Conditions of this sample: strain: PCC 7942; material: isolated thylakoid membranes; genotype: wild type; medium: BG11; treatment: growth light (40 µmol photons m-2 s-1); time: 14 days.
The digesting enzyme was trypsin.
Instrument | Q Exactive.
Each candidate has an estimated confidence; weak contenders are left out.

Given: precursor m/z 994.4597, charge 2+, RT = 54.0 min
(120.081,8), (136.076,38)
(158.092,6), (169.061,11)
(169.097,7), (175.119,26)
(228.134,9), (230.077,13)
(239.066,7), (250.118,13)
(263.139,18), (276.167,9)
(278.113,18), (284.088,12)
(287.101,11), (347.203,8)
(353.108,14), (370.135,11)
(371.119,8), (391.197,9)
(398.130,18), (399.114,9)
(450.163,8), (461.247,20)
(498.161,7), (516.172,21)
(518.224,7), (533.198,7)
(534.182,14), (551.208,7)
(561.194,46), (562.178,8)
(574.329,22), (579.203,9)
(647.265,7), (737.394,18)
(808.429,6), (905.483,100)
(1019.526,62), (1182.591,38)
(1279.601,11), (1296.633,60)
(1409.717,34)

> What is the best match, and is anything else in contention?
EGDNYLNYNPAYLNATR
Match probability: 0.99

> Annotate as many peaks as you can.
- y8, 905.48
- y9, 1019.53
- y11, 1296.63
- b5-18, 561.19
- imm Y, 136.08
- y10, 1182.59
- y12, 1409.72
- y1, 175.12
- y5, 574.33
- y4, 461.25
- internal NY, 278.11
- b4-18, 398.13
- y6, 737.39
- internal DN, 230.08
- internal NY-28, 250.12
- b3-18, 284.09
- y11-17, 1279.60
- b2-18, 169.06
- b5, 579.20
- y2, 276.17
- internal LN, 228.13
- b4-17, 399.11
- internal NYL, 391.20
- y3, 347.20
- b5-17, 562.18
- internal GDNY, 450.16
- internal PA, 169.10
- a5, 551.21
- y1-17, 158.09
- y7, 808.43

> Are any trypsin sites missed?
Missed cleavages: none.